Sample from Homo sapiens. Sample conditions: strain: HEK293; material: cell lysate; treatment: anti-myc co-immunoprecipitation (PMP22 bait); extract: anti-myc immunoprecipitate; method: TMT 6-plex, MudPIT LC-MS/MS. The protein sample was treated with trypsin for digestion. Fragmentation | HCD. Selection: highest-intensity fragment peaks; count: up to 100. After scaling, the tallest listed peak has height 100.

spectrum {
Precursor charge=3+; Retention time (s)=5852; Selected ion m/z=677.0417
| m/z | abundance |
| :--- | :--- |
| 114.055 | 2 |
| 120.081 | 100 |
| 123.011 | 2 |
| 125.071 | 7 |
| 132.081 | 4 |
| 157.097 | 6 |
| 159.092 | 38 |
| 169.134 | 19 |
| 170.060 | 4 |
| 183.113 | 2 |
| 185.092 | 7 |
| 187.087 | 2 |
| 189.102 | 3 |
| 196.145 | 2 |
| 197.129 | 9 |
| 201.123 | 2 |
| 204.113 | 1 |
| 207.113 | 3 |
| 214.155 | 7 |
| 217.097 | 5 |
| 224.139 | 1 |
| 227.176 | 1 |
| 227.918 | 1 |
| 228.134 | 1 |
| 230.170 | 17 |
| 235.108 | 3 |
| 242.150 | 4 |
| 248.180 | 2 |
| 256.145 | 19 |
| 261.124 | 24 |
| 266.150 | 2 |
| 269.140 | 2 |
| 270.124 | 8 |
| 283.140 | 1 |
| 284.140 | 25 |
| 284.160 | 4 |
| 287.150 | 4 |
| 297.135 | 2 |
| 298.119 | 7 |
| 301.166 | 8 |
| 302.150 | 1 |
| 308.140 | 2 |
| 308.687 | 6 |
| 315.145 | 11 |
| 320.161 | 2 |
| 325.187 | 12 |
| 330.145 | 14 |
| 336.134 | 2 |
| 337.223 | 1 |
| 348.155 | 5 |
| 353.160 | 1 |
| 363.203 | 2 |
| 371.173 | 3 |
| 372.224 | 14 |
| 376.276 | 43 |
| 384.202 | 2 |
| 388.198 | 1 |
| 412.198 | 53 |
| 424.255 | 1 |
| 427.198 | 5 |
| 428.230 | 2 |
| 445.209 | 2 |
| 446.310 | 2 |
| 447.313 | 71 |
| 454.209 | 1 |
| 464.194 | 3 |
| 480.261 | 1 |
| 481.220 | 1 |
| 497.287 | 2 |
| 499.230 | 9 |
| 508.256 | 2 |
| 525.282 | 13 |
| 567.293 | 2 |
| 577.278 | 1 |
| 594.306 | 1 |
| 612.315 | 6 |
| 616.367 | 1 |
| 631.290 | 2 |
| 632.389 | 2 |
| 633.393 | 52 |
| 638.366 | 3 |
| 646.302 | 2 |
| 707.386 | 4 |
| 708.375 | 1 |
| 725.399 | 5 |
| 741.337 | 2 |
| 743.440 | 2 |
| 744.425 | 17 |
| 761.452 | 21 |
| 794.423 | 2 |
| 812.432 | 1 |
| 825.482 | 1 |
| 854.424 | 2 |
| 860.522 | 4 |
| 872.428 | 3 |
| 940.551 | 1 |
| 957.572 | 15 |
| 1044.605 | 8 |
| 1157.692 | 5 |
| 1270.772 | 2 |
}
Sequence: (ac)-AFSPWQILSPVQWAK(tmt)
Certainty: secure, 99%
Alternative assignments: nothing close
Elemental formula: C96[13C]4H146N21[15N]O23
Error: -0.1 ppm
Intensity explained: 85%
Bonds covered: 14 of 14
Protein's organism: Homo sapiens
Peak annotations: F immonium 120.081, y2 447.313, PWQ internal 412.198, y3 633.393, y1 376.276, W immonium 159.092, PW internal 284.140, b2 261.124, y4 761.452, PV-CO internal 169.134, PW-CO internal 256.145, y4-NH3 744.425, intact tag 230.170, y6 957.572, b3-H2O 330.145, PWQI internal 525.282, PVQ internal 325.187, WQ internal 315.145, PV internal 197.129, SPWQ internal 499.230, y7 1044.605, SP internal 185.092, QI-CO internal 214.155, y3-NH3++ 308.687, SP-CO internal 157.097, PWQILS internal 725.399, y8 1157.692, FS-H2O internal 217.097, b3 348.155, b4-H2O 427.198, y5 860.522, SPV internal 284.160, QI internal 242.150, WQ-CO internal 287.150, SPW internal 371.173, FS-CO internal 207.113, FS internal 235.108, b7 872.428, PWQIL internal 638.366, y4-H2O 743.440, b6-H2O 741.337, b1 114.055, WQI internal 428.230, y9 1270.772, LS internal 201.123, b4 445.209, SPV-H2O internal 266.150, a3 320.161, b7-H2O 854.424, LS-H2O internal 183.113, b5 631.290, SPW-H2O internal 353.160, VQ internal 228.134, y3-NH3 616.367, y6-NH3 940.551, IL internal 227.176